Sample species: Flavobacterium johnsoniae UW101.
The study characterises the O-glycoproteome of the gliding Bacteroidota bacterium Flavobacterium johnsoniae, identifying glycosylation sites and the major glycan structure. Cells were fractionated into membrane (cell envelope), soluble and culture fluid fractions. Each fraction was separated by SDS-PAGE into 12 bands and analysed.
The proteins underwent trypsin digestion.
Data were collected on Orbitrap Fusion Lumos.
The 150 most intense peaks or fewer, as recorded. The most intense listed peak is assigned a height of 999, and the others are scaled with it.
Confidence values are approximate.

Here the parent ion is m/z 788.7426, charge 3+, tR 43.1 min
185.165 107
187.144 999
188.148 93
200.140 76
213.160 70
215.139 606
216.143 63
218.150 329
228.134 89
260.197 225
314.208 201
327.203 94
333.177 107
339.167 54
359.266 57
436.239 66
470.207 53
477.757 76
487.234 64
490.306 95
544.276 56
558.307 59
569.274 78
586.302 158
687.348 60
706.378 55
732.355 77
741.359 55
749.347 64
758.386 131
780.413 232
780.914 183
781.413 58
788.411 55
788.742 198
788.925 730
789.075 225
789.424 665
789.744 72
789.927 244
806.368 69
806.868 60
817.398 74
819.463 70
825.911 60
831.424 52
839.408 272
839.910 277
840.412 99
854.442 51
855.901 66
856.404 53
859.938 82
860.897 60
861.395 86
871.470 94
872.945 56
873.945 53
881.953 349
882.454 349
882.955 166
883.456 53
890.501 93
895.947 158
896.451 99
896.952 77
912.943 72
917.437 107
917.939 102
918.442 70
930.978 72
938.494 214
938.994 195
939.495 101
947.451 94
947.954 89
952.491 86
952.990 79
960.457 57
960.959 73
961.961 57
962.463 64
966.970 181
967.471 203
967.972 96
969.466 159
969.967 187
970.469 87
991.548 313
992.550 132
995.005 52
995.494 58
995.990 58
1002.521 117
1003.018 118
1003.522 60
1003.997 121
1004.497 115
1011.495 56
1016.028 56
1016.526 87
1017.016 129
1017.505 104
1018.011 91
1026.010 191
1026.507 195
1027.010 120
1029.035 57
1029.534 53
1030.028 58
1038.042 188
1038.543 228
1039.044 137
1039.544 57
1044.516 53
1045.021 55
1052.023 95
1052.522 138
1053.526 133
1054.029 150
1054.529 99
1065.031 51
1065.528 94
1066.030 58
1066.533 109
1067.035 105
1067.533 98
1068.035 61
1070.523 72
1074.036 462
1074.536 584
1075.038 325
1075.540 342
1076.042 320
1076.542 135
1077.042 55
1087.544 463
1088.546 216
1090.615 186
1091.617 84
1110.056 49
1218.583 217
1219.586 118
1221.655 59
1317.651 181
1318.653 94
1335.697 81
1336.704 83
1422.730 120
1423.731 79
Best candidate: TIVINLVNPTSSGGTANLLQDAK and a potassium ion in place of a proton (+37.956 Da), position not fixed by the fragments
Estimated probability: 40%
Peaks accounted for: 187.14 is a2+; 188.15 is a2+ 13C; 200.14 is y2-H2O+; 215.14 is b2+; 216.14 is b2+ 13C; 218.15 is y2+; 314.21 is b3+; 327.20 is VIN internal; 749.35 is y15++; 788.74 is parent+++; 789.08 is parent+++ 13C; 806.37 is y16++; 806.87 is y16++ 13C; 839.41 is y7+; 840.41 is y7+ 13C; 855.90 is y17++; 856.40 is y17++ 13C; 960.46 is y19-H2O++; 960.96 is y19-NH3++; 969.47 is y19++; 969.97 is y19++ 13C; 970.47 is y19++ 13C2; 1011.50 is y9+; 1017.02 is y20-H2O++; 1017.51 is y20-NH3++; 1018.01 is y20-NH3++ 13C; 1026.01 is y20++; 1026.51 is y20++ 13C; 1027.01 is y20++ 13C2; 1066.53 is y21-H2O++; 1067.04 is y21-H2O++ 13C; 1067.53 is y21-H2O++ 13C2; 1068.04 is y21-H2O++ 13C3; 1336.70 is b14-NH3+